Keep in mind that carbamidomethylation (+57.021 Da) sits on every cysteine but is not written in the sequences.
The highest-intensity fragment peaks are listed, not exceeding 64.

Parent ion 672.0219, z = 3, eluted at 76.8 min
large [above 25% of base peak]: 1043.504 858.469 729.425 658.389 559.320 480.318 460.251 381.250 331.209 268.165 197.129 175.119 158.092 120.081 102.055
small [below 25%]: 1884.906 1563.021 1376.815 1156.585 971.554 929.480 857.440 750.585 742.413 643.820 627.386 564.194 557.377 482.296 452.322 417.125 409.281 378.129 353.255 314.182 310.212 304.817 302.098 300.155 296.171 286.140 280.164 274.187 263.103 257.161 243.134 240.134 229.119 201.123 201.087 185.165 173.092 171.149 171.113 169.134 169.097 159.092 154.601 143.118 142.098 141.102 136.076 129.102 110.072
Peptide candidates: {"APVIVFDDADIEAVVEGVR": "99%"}
Modifications: none
Formula: C90H144N22O30
Calculated monoisotopic mass: 2013.0419 Da
Error: +1.0 ppm
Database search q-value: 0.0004
Source protein: Gamma-aminobutyraldehyde dehydrogenase (patD, Q8X9W5)
Position in protein: 251-269
Measured neutral mass: 2013.044 Da
Order not shown by the fragments: A1-P2, A9-D10
Peak labels: 102.055 imm(E) | 120.081 imm(F) | 141.102 a(2) | 143.118 internal AV-CO | 158.092 y(1)-NH3 | 169.097 b(2) | 169.134 internal PV-CO | 171.113 internal AV | 173.092 internal EA-CO | 175.119 y(1) | 197.129 internal PV | 201.087 internal EA | 201.123 internal DI-CO | 229.119 internal DI | 243.134 internal IE | 257.161 y(2)-NH3 | 263.103 internal FD | 268.165 b(3) | 274.187 y(2) | 280.164 y(5)(2+) | 286.140 internal VEG | 300.155 internal ADI | 302.098 internal DDA | 310.212 internal PVI | 314.182 y(3)-NH3 | 331.209 y(3) | 353.255 a(4) | 378.129 internal FDD | 381.250 b(4) | 409.281 internal PVIV | 417.125 internal DDAD | 452.322 a(5) | 460.251 y(4) | 480.318 b(5) | 559.320 y(5) | 627.386 b(6) | 658.389 y(6) | 729.425 y(7) | 742.413 b(7) | 857.440 b(8) | 858.469 y(8) | 971.554 y(9) | 1043.504 b(10) | 1156.585 b(11)

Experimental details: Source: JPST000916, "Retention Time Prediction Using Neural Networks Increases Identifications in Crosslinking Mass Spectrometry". The sample originates from Escherichia coli. Sample details: strain: K-12 BW25113; material: cell lysate (soluble high molecular weight proteome); treatment: crosslinked with disuccinimidyl suberate; extract: SEC fractions pooled, SCX and hSAX fractionation; fraction: SCX 18, hSAX 10. Digestion protease: trypsin. The mass spectrometer used for acquisition was Q Exactive.